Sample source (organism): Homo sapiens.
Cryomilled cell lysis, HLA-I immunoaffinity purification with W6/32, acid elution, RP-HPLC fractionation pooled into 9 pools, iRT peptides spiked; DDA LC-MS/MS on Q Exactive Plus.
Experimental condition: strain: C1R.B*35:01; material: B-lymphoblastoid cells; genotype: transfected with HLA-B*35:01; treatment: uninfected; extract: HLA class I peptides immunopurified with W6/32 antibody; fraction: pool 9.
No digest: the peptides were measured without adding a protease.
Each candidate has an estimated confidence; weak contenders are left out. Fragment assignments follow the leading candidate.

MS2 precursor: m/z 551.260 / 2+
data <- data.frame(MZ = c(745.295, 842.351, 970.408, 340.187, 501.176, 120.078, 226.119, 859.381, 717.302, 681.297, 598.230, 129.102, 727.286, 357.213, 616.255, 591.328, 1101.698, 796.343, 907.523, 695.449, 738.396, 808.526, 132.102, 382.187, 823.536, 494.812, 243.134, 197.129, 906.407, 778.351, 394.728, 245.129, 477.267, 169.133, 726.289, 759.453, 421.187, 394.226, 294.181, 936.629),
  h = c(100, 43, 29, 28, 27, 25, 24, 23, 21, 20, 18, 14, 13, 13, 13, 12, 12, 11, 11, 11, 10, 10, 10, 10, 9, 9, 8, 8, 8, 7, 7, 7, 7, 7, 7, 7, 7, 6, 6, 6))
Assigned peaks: 132.102 is y1, 226.119 is int PQ, 243.134 is y2-NH3, 245.129 is b2, 340.187 is y3-NH3, 357.213 is y3, 382.187 is b3, 501.176 is int HSM(ox)E, 598.230 is int PHSM(ox)E, 616.255 is b5, 681.297 is b6-CH4SO, 717.302 is a6, 727.286 is b6-H2O, 745.295 is b6, 778.351 is b7-CH4SO, 842.351 is b7, 906.407 is b8-CH4SO, 970.408 is b8
Candidate: FPHSM(ox)EPQL (very high)
PTMs: oxidation on M5 | Share of listed intensity explained: 64% | Cleavages seen: 6 of 8 | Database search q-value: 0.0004 | From protein: mRNA turnover protein 4 homolog (MRTO4, Q9UKD2) | Organism: Homo sapiens | Observed mass: 1100.505 Da